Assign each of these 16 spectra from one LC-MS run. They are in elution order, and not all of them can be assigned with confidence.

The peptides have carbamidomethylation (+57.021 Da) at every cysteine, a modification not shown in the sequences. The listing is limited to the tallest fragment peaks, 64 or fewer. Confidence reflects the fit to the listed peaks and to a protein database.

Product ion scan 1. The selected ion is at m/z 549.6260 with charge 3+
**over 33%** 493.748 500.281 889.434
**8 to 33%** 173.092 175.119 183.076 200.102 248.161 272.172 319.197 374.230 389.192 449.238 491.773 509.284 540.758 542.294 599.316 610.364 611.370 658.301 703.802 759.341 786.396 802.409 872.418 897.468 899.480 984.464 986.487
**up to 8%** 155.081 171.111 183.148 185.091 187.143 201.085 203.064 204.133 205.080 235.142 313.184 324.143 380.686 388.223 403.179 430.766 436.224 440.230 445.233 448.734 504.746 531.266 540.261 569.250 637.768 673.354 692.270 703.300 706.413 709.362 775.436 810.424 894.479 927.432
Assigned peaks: y2 +GK = 204.133; y5 +PGS = 445.233; y6 +P = 542.294; y7 +G = 599.316; y8 +C = 759.341; y9 +L = 872.418; b2 +AE = 201.085; b7 = 775.436; b7++ = 388.223; b2-H2O = 183.076; a2 = 173.092
Best match: AEHKPLVLCGPPGSGK
Posterior probability: 90%
Alternatives: none close

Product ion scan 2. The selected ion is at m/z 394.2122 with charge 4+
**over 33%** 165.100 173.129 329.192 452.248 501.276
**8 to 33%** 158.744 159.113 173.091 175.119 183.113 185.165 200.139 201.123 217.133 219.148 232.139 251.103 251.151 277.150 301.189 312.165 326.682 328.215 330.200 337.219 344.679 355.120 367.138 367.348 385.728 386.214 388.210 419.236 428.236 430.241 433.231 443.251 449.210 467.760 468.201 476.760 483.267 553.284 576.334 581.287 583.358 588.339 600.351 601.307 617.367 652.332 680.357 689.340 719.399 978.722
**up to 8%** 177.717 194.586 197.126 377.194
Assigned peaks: y1 +R = 175.119; y2 +G = 232.139; y3 +P = 329.192; y3++ = 165.100; y4 +T = 430.241; y5 +A = 501.276; y12++ = 652.332; b3++ +LRM = 201.123; y3-NH3 = 312.165; y5-H2O = 483.267
Best match: LRMGCEIVIATPGR with an M+1 precursor
Posterior probability: 99%
Alternatives: none close

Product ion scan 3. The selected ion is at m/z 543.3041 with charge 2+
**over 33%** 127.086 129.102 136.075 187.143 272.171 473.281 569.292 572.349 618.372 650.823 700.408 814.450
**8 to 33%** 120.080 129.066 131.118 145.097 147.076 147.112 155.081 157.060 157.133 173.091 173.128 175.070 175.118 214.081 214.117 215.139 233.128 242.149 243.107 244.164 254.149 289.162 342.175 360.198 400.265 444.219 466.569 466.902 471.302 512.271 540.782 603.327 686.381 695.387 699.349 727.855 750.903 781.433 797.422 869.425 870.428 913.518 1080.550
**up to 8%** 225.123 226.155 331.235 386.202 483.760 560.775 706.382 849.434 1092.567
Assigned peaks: y1 +R = 175.118; y2 +N = 289.162; y3 +A = 360.198; y4 +L = 473.281; y5 +V = 572.349; y6 +Q = 700.408; y7 +N = 814.450; y8 +V = 913.518; b2 +AT = 173.091; b4 +VN = 386.202; y7-NH3 = 797.422; b2-H2O = 155.081; b3-H2O = 254.149; a2 = 145.097; a3 = 244.164; internal VNQ = 342.175
Best match: ATVNQVLANR
Posterior probability: 99%
Alternatives: none close

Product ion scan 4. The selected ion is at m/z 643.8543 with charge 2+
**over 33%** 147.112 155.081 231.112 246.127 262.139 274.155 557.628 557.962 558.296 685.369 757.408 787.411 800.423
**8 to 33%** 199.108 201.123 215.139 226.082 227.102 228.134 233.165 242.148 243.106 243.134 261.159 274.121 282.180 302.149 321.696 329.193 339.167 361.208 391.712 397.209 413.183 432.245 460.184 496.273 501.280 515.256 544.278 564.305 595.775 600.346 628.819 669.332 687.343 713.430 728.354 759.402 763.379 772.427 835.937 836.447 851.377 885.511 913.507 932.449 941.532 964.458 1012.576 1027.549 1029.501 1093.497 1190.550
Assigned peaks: y3 +PGR = 329.193; y5 +AT = 501.280; y6 +V = 600.346; y7 +L = 713.430; y9 +DI = 941.532; y10 +A = 1012.576; b2 +CL = 274.121; b4 +AD = 460.184; a2 = 246.127
Best match: CLADILVATPGR with an M+1 precursor
Posterior probability: 85%
Alternatives: none close

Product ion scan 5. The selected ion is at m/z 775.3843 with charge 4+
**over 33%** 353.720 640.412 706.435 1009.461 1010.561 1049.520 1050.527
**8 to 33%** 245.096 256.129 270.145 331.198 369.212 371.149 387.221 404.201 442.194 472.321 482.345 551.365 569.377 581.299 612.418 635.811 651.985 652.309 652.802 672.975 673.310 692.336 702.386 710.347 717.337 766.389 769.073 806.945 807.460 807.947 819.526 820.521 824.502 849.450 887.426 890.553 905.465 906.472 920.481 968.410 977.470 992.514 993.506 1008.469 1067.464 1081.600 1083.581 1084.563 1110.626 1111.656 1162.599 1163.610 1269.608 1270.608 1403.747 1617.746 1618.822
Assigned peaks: y17++ = 1009.461; y17+++ = 673.310; b4 = 482.345; b5 +S = 569.377; b6 +A = 640.412; b8 +PS = 824.502; b10 +AD = 1010.561; b11 +A = 1081.600; y7-H2O = 849.450; b5-H2O = 551.365; a6 = 612.418; internal SAP = 256.129; internal ISAP = 369.212; internal PSADA = 442.194
Best match: RVIISAPSADAPMFVMGMNQDKYDNSLK
Posterior probability: 50%
Alternatives: RVIISAPSADAPMFVM[+31.9898]GVNQDKYDNSLK (5%)

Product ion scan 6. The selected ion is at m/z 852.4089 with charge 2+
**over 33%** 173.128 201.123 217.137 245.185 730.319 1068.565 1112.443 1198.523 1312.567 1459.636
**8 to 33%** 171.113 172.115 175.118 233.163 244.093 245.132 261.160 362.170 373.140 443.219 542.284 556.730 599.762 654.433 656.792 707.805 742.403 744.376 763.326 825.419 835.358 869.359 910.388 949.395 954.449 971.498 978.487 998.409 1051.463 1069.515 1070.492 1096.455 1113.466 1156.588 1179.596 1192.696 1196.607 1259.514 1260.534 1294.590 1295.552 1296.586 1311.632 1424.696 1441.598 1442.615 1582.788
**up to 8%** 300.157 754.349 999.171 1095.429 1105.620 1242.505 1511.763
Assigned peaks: y2 +IL = 245.185; b2 +SI = 201.123; b7 = 825.419; b8 +E = 954.449; b10 +DE = 1198.523; b10++ = 599.762; b11 +N = 1312.567; b11++ = 656.792; b12 +F = 1459.636; b12++ = 730.319; b9-H2O = 1051.463; b12-NH3 = 1442.615; a2 = 173.128; internal FI-CO = 233.163; internal EN = 244.093; internal FI = 261.160
Best match: SIYGEKFEDENFIL
Posterior probability: 80%
Alternatives: none close

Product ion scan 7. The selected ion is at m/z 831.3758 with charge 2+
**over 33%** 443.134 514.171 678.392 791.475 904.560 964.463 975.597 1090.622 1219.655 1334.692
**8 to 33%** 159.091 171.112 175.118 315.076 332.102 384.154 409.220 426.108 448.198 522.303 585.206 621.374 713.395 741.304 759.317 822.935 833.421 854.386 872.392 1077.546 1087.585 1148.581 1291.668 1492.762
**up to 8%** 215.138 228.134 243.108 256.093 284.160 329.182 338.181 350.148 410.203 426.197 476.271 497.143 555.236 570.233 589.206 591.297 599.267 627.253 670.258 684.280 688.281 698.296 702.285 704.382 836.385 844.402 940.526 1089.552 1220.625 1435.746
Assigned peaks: y4 = 476.271; y5 +D = 591.297; y6 +L = 704.382; y7 +E = 833.421; y8 +M = 964.463; y9 +I = 1077.546; y10 +A = 1148.581; b3 +CGN = 332.102; b4 +Q[-17.0265] = 443.134; b5 +A = 514.171; b6 +A = 585.206; b7 +I = 698.296; b3-NH3 = 315.076; b4-NH3 = 426.108; b5-NH3 = 497.143
Best match: CGNQ[-17.0265]AAIMELDDTLK
Posterior probability: 65%
Alternatives: CGN[-17.0265]QAAIMELDDTLK (10%)
The peaks do not settle the modification site.

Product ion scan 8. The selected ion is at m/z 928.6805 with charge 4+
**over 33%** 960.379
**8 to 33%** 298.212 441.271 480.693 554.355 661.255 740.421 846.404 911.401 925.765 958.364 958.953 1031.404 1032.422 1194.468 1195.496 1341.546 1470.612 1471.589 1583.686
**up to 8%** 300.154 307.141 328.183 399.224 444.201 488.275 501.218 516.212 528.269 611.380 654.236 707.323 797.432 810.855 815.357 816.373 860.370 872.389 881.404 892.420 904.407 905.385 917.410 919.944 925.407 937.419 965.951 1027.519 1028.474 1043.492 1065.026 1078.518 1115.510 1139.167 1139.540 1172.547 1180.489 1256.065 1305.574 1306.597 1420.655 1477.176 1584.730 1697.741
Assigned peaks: y2 +CK = 307.141; y3 +H = 444.201; y4 +G = 501.218; y5 +C = 661.255; y7 +PW[+15.9949] = 960.379; y7++ = 480.693; y8 +A = 1031.404; y8++ = 516.212; y9 +Y = 1194.468; y10 +F = 1341.546; y11 +E = 1470.612; y12 +I = 1583.686; y20++ = 1256.065; y21++ +V = 1305.574; y24++ +DDI = 1477.176; b3 +VVV = 298.212; b17++ = 958.953; b19++ +VL = 1065.026; b16-H2O++ = 892.420; internal VAE = 300.154; internal DIV = 328.183; internal VVAE = 399.224; internal DVLI = 441.271
Best match: VVVAENFDDIVNNEDKDVLIEFYAPW[+15.9949]CGHCK
Posterior probability: 55%
Alternatives: VVVAENFDDIVNNEDKDVLIEFYAP[+15.9949]WCGHCK (20%)
The peaks do not settle the modification site.

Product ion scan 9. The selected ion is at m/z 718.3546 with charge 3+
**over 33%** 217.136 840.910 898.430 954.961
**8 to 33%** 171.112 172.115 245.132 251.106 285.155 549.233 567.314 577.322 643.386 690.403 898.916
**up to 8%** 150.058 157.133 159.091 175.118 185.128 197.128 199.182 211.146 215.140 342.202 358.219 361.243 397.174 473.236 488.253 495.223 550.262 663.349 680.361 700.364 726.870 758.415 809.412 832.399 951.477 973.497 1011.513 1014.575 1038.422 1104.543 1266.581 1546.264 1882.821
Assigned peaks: none made
Best match: unidentified

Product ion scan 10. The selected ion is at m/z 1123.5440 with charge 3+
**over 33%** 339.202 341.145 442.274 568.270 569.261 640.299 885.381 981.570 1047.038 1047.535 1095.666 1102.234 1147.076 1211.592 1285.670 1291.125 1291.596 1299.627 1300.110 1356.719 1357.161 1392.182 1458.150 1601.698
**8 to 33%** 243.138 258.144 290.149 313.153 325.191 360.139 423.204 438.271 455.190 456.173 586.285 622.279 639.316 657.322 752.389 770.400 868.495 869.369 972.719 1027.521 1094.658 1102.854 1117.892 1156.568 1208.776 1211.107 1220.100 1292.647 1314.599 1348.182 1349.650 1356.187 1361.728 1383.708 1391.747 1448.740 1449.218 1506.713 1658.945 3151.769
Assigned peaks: y4 = 442.274; y8 = 868.495; y9 +L = 981.570; y10 +L = 1094.658; y15 = 1658.945; y19++ = 1047.038; y21++ +QW[+31.9898] = 1220.100; y22++ +C = 1300.110; y24++ +AI = 1392.182; y25++ +L = 1448.740; b6 = 586.285; b7 +A = 657.322; b8 +I = 770.400; y20-H2O++ = 1147.076; y21-H2O++ = 1211.107; y21-NH3++ = 1211.592; y22-H2O++ = 1291.125; y22-NH3++ = 1291.596; b4-H2O = 341.145; b5-H2O = 455.190; b5-NH3 = 456.173; b6-H2O = 568.270; b6-NH3 = 569.261; b7-H2O = 639.316; b7-NH3 = 640.299; b8-H2O = 752.389; prec-NH3+++ = 1117.892; y19++ isotope = 1047.535; y10 isotope = 1095.666
Best match: ETGANLAICQW[+31.9898]GFDDEANHLLLQNALPAVR
Posterior probability: 40%
Alternatives: none close

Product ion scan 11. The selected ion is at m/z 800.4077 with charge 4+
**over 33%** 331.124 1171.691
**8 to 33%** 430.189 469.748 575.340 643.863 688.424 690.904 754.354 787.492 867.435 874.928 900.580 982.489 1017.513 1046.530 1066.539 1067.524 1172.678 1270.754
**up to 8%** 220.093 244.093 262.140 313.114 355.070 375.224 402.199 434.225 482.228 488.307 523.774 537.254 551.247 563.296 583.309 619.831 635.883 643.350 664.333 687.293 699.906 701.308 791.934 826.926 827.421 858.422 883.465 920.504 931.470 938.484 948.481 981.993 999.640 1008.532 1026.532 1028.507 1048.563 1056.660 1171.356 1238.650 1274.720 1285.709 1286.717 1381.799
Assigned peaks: y5 = 551.247; y6 +I = 664.333; y9 +GNI = 948.481; y17++ = 874.928; y18++ +I = 931.470; y19++ +T = 981.993; y20++ +A = 1017.513; b7 = 754.354; b9 +IA = 938.484; b10 +Q = 1066.539; y19++ isotope = 982.489
Best match: PVTTPEEIAQVATISANGDKDIGNIISDAMK
Posterior probability: 90%
Alternatives: none close

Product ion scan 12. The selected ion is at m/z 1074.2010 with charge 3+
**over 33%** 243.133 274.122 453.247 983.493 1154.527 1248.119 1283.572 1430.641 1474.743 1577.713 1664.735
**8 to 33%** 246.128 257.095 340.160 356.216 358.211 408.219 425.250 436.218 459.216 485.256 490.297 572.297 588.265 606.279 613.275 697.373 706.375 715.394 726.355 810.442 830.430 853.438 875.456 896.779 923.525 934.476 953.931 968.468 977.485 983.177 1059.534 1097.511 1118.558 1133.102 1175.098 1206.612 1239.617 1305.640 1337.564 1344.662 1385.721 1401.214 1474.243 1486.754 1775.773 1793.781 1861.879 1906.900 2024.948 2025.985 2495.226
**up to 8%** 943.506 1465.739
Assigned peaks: y16 = 1861.879; y17 +Y = 2024.948; y21 = 2495.226; y21++ = 1248.119; y26++ = 1474.243; b2 +LC = 274.122; b6 = 613.275; b7 +L = 726.355; y2-H2O = 243.133; y21-NH3++ = 1239.617; y26-NH3++ = 1465.739; b18-H2O++ = 983.493; a2 = 246.128; internal PGGQ = 340.160; internal LPF = 358.211; internal PGGQL = 453.247; internal DTNK = 459.216; y26++ isotope = 1474.743
Best match: LCPGGQLPFLLYGTEVHTDTNKIEEFLE
Posterior probability: 60%
Alternatives: none close

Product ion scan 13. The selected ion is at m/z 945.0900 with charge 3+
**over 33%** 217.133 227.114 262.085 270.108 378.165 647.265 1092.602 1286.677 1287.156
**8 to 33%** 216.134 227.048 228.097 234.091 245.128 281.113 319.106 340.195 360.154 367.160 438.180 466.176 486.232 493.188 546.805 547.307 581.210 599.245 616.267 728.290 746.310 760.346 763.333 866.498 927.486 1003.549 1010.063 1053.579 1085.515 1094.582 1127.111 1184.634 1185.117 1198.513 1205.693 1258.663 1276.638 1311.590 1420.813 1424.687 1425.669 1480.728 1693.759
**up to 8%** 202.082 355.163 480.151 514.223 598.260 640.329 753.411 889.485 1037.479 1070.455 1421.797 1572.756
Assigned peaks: y2 +FD = 281.113; y3 +P = 378.165; y4 +D = 493.188; y6 +PG = 647.265; y7 +L = 760.346; b2 +SN = 202.082; b4 +TG = 360.154; b7 +GQA = 616.267; b8 +F = 763.333; b18++ = 1037.479; b7-H2O = 598.260; b7-NH3 = 599.245; b8-NH3 = 746.310; internal PGD = 270.108; internal PGDP = 367.160
Best match: SNTGGQAFPQCVFDHWQILPGDPFD
Posterior probability: 90%
Alternatives: none close

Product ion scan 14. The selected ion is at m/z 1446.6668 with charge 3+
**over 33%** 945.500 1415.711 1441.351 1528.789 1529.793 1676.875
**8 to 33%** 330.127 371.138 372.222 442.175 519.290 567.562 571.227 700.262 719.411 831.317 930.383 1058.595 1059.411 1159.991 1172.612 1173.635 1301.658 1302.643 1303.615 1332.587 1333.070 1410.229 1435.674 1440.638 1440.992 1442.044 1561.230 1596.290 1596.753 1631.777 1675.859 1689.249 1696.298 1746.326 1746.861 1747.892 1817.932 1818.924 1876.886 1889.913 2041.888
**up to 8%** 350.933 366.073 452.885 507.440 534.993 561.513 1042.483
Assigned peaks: none made
Best match: unknown

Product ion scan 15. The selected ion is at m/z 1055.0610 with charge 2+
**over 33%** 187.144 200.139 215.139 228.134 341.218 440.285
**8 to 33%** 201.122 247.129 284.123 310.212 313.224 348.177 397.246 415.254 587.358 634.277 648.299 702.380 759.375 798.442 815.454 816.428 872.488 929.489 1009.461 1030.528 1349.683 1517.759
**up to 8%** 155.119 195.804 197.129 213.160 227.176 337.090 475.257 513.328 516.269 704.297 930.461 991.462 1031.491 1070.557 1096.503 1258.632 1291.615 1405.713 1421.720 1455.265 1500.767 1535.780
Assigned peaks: y2 +ID = 247.129; y3 +T = 348.177; b4 = 440.285; b5 +F = 587.358; b6 +D = 702.380; b7 +L = 815.454; b8 +G = 872.488; b13 = 1349.683; b15 +VS = 1535.780; b7-NH3 = 798.442; b11-NH3 = 1070.557; b15-H2O = 1517.759; internal LGG = 228.134; internal SILT = 415.254
Best match: NVLIFDLGGGTFDVSILTID
Posterior probability: 90%
Alternatives: none close

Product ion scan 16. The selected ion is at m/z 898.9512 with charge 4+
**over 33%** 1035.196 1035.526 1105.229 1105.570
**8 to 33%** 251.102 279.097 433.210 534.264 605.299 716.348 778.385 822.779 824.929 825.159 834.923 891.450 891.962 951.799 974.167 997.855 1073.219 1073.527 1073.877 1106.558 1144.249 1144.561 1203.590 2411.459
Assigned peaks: y4 = 433.210; y5 +T = 534.264; y6 +A = 605.299; y16++ = 891.450; y27+++ = 1035.196; y29+++ +PI = 1105.229; b2 +YD = 279.097; a2 = 251.102; y27+++ isotope = 1035.526; y29+++ isotope = 1105.570
Best match: YDPINAMLRIYMDTLNIFMRVATMLATGSNR with an M+1 precursor
Posterior probability: 15%
Alternatives: YDPINAMLRIYMDTLN[+0.9840]IFMRVATMLATGSNR (10%)

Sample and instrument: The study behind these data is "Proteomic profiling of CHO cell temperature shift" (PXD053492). Source organism: Cricetulus griseus. The study asks how lowering culture temperature changes the proteome of a monoclonal antibody-producing CHO-K1 cell line. Shake-flask cultures were grown at 37 °C, and after 48 h some flasks were shifted to 31 °C while the others stayed at 37 °C. Cells were sampled for label-free LC-MS/MS proteomics. Cells were lysed in RIPA buffer with sonication, then digested with trypsin by semi-automated SP3. Peptides were separated by nano C18 reversed-phase LC with a 150 min gradient and analysed by Orbitrap DDA (top 20 HCD) in positive mode. The sample: strain: CHO-K1 (monoclonal antibody producing); material: cells; medium: SFM-II; treatment: temperature shift to 31 °C. For digestion, trypsin was used. Acquisition details: instrument Orbitrap Eclipse, fragmentation HCD.